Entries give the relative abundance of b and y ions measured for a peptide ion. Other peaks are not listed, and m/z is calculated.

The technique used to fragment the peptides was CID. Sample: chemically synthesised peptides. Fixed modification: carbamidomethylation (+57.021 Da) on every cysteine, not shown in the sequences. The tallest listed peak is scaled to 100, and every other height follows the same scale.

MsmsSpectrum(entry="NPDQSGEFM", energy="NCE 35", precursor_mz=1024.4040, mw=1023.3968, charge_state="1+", mz=np.array([455.19, 542.22, 570.22, 599.24, 698.28, 728.28, 813.31, 875.35, 910.36]), intensity=np.array([13, 11, 1, 4, 30, 64, 10, 100, 61]), ion=["b(4)", "b(5)", "y(5)", "b(6)", "y(6)", "b(7)", "y(7)", "b(8)", "y(8)"])

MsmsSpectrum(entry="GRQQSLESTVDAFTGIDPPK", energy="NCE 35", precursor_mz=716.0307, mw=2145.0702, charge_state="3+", mz=np.array([244.17, 341.22, 342.19, 437.74, 456.25, 470.25, 473.26, 494.25, 530.77, 543.78, 557.28, 569.33, 580.30, 601.29, 626.35, 630.83, 636.81, 670.36, 674.34, 727.40, 738.86, 760.87, 789.38, 795.41, 799.41, 838.92, 845.92, 874.47, 886.44, 902.95, 903.44, 945.50, 951.96, 966.98, 987.49, 1000.49, 1060.53, 1086.55, 1159.60, 1201.58, 1272.62]), intensity=np.array([5, 64, 11, 1, 13, 2, 2, 4, 2, 12, 1, 8, 4, 14, 29, 5, 13, 7, 6, 21, 1, 26, 6, 1, 6, 37, 27, 19, 4, 1, 100, 10, 4, 13, 5, 6, 26, 2, 4, 4, 2]), ion=["y(2)", "y(3)", "b(3)", "y(8)++", "y(4)", "b(4)", "y(9)++", "b(9)++", "y(10)++", "b(10)++", "b(5)", "y(5)", "y(11)++", "b(11)++", "y(6)", "y(12)++", "b(12)++", "b(6)", "y(13)++", "y(7)", "y(14)++", "b(14)++", "b(15)++", "y(15)++", "b(7)", "y(16)++", "b(16)++", "y(8)", "b(8)", "y(17)++", "b(17)++", "y(9)", "b(18)++", "y(18)++", "b(9)", "b(19)++", "y(10)", "b(10)", "y(11)", "b(11)", "b(12)"])

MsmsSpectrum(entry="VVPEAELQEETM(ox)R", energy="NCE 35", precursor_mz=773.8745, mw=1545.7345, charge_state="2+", mz=np.array([423.20, 552.24, 674.81, 681.29, 738.40, 809.35, 866.46, 922.43, 995.50, 1051.47, 1122.51, 1124.55, 1348.60]), intensity=np.array([2, 2, 100, 3, 2, 3, 2, 2, 1, 2, 1, 2, 3]), ion=["y(3)", "y(4)", "y(11)++", "y(5)", "b(7)", "y(6)", "b(8)", "y(7)", "b(9)", "y(8)", "y(9)", "b(10)", "y(11)"])

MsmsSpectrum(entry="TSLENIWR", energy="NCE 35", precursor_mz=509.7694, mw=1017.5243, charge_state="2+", mz=np.array([175.12, 189.09, 302.17, 361.20, 415.73, 431.21, 459.25, 474.28, 545.26, 588.33, 658.34, 717.37, 830.45, 844.42, 917.48]), intensity=np.array([11, 22, 6, 71, 66, 19, 9, 17, 6, 56, 22, 77, 100, 8, 6]), ion=["y(1)", "b(2)", "b(3)", "y(2)", "y(6)++", "b(4)", "y(7)++", "y(3)", "b(5)", "y(4)", "b(6)", "y(5)", "y(6)", "b(7)", "y(7)"])

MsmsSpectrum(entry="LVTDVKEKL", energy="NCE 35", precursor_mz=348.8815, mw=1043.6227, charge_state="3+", mz=np.array([213.16, 308.71, 416.74, 429.23, 457.27, 466.28]), intensity=np.array([18, 87, 100, 23, 2, 34]), ion=["b(2)", "y(5)++", "y(7)++", "b(4)", "b(8)++", "y(8)++"])

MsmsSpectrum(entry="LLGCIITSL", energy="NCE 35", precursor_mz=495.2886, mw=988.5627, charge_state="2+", mz=np.array([219.13, 227.18, 284.20, 320.18, 433.27, 444.23, 546.35, 557.31, 670.40, 763.40, 771.44, 858.48, 876.49]), intensity=np.array([36, 12, 8, 72, 48, 28, 8, 32, 88, 8, 16, 80, 100]), ion=["y(2)", "b(2)", "b(3)", "y(3)", "y(4)", "b(4)", "y(5)", "b(5)", "b(6)", "y(7)", "b(7)", "b(8)", "y(8)"])

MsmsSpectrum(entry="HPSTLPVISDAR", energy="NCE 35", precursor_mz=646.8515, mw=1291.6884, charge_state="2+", mz=np.array([235.12, 246.16, 536.28, 578.32, 757.42, 870.50, 971.55, 1047.55, 1058.58, 1155.64]), intensity=np.array([50, 25, 6, 81, 31, 12, 12, 25, 100, 12]), ion=["b(2)", "y(2)", "b(5)", "y(11)++", "y(7)", "y(8)", "y(9)", "b(10)", "y(10)", "y(11)"])

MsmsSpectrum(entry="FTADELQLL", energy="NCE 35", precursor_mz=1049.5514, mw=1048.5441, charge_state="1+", mz=np.array([373.24, 435.19, 486.33, 564.23, 615.37, 677.31, 730.40, 801.44, 805.37, 902.48, 918.46]), intensity=np.array([2, 4, 5, 4, 3, 17, 2, 2, 41, 3, 100]), ion=["y(3)", "b(4)", "y(4)", "b(5)", "y(5)", "b(6)", "y(6)", "y(7)", "b(7)", "y(8)", "b(8)"])

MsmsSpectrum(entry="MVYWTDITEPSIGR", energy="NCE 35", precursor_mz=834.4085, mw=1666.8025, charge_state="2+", mz=np.array([345.22, 394.18, 529.31, 580.26, 637.82, 658.35, 681.31, 719.35, 759.40, 768.89, 796.33, 872.48, 909.42, 987.51, 1010.47, 1088.56, 1139.51, 1236.56, 1274.64, 1323.59, 1436.68, 1437.70, 1493.70]), intensity=np.array([2, 8, 100, 8, 2, 34, 6, 26, 49, 2, 7, 8, 23, 22, 19, 29, 37, 1, 12, 1, 5, 6, 2]), ion=["y(3)", "b(3)", "y(5)", "b(4)", "y(11)++", "y(6)", "b(5)", "y(12)++", "y(7)", "y(13)++", "b(6)", "y(8)", "b(7)", "y(9)", "b(8)", "y(10)", "b(9)", "b(10)", "y(11)", "b(11)", "b(12)", "y(12)", "b(13)"])

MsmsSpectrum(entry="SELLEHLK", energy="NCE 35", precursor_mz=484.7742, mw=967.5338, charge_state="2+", mz=np.array([147.11, 217.08, 260.20, 320.19, 330.17, 376.74, 397.26, 441.26, 443.25, 526.30, 572.29, 639.38, 709.35, 752.47, 822.44]), intensity=np.array([3, 58, 10, 1, 32, 47, 15, 7, 7, 47, 3, 71, 11, 100, 14]), ion=["y(1)", "b(2)", "y(2)", "y(5)++", "b(3)", "y(6)++", "y(3)", "y(7)++", "b(4)", "y(4)", "b(5)", "y(5)", "b(6)", "y(6)", "b(7)"])

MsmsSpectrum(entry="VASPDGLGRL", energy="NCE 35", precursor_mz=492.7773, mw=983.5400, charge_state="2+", mz=np.array([171.11, 258.14, 345.22, 364.21, 407.72, 427.23, 443.24, 458.31, 470.22, 515.33, 630.36, 640.33, 727.41, 814.44, 885.48]), intensity=np.array([13, 20, 11, 34, 100, 13, 3, 2, 8, 7, 4, 5, 48, 38, 2]), ion=["b(2)", "b(3)", "y(3)", "y(7)++", "y(8)++", "b(9)++", "y(9)++", "y(4)", "b(5)", "y(5)", "y(6)", "b(7)", "y(7)", "y(8)", "y(9)"])

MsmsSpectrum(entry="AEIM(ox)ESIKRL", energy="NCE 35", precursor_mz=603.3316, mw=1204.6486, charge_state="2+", mz=np.array([201.09, 288.20, 314.17, 416.30, 446.75, 461.21, 503.29, 529.38, 537.78, 567.81, 590.25, 616.41, 745.46, 892.49, 1005.58]), intensity=np.array([10, 14, 7, 14, 21, 7, 100, 17, 31, 10, 3, 24, 24, 14, 7]), ion=["b(2)", "y(2)", "b(3)", "y(3)", "y(7)++", "b(4)", "y(8)++", "y(4)", "b(9)++", "y(9)++", "b(5)", "y(5)", "y(6)", "y(7)", "y(8)"])

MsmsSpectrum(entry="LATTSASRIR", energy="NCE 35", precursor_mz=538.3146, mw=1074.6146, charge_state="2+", mz=np.array([175.12, 185.13, 286.18, 288.20, 301.69, 345.21, 387.22, 394.72, 395.73, 444.30, 446.25, 451.26, 474.26, 481.77, 531.34, 545.29, 602.37, 632.33, 689.41, 788.43, 790.45, 891.50, 901.51, 962.54]), intensity=np.array([49, 36, 17, 26, 9, 28, 8, 7, 30, 15, 100, 8, 15, 60, 38, 3, 23, 8, 45, 58, 21, 12, 61, 1]), ion=["y(1)", "b(2)", "b(3)", "y(2)", "y(5)++", "y(6)++", "b(4)", "b(8)++", "y(7)++", "y(3)", "y(8)++", "b(9)++", "b(5)", "y(9)++", "y(4)", "b(6)", "y(5)", "b(7)", "y(6)", "b(8)", "y(7)", "y(8)", "b(9)", "y(9)"])

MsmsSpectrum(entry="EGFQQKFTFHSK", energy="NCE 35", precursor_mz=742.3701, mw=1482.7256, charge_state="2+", mz=np.array([234.14, 371.20, 483.74, 518.27, 619.32, 625.80, 649.34, 669.32, 677.85, 718.35, 766.39, 865.42, 894.48, 966.47, 1022.54, 1113.54, 1250.60, 1337.63]), intensity=np.array([6, 11, 11, 11, 33, 22, 17, 50, 100, 6, 44, 11, 39, 11, 22, 17, 22, 6]), ion=["y(2)", "y(3)", "b(8)++", "y(4)", "y(5)", "b(10)++", "y(10)++", "b(11)++", "y(11)++", "b(6)", "y(6)", "b(7)", "y(7)", "b(8)", "y(8)", "b(9)", "b(10)", "b(11)"])